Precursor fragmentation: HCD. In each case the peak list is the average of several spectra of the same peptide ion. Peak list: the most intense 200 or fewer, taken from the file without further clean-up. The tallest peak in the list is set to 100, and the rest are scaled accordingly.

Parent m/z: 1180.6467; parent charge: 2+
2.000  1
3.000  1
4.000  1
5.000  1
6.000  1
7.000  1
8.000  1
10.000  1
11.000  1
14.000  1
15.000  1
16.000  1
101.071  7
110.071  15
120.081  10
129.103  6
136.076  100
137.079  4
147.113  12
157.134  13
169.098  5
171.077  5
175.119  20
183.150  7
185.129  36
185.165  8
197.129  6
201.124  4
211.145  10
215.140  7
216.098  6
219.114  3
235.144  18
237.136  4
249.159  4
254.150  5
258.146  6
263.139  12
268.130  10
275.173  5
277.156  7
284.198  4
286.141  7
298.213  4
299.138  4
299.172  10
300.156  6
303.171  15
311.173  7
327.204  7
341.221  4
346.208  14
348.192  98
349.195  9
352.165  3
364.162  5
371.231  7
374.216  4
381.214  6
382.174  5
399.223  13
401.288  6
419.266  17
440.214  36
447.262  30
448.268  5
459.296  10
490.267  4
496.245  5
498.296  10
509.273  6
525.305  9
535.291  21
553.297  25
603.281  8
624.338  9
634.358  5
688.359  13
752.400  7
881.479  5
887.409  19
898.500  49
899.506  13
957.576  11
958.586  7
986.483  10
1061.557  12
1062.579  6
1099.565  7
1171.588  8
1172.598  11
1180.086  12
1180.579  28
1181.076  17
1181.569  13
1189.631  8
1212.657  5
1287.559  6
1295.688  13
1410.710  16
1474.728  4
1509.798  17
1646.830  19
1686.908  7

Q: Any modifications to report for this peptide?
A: No reportable modification.

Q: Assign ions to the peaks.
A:
147.113,y1 +K
275.173,y2 +Q
346.208,y3 +A
459.296,y4 +I
688.359,y6 +ND
898.500,y8 +PL
1061.557,y9 +Y
1189.631,y10 +Q
1686.908,y15
185.129,b2 +AL
348.192,b3 +Y
447.262,b4 +V
129.103,y1-H2O
258.146,y2-NH3
881.479,y8-NH3
1172.598,y10-NH3
157.134,a2
419.266,a4
183.150,internal PL-CO
197.129,internal TL-H2O
211.145,internal PL
215.140,internal TL
235.144,internal YV-CO
249.159,internal LY-CO
263.139,internal YV
268.130,internal PST-H2O
277.156,internal LY
286.141,internal PST
299.138,internal NPS
300.156,internal DIA
327.204,internal VIN
341.221,internal LVQ
399.223,internal PSTL
440.214,internal PLND
490.267,internal YVIN
498.296,internal PSTLV
553.297,internal PLNDI
624.338,internal PLNDIA
101.071,immonium Q
136.076,immonium Y
137.079,immonium Y iso1
349.195,b3 iso1
448.268,b4 iso1
899.506,y8 iso1

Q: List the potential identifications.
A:
1. ALYVINPSTLVQYPLNDIAQK (almost certain)

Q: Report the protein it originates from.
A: Uncharacterized protein YebY (yebY, P64506), residues 53 to 73.

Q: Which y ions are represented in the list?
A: y1, y2, y3, y4, y6, y8, y9, y10 and y15.

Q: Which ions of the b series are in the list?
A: b2, b3 and b4.

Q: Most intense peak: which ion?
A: At m/z 136.076: immonium Y, corresponding to the immonium ion of tyrosine.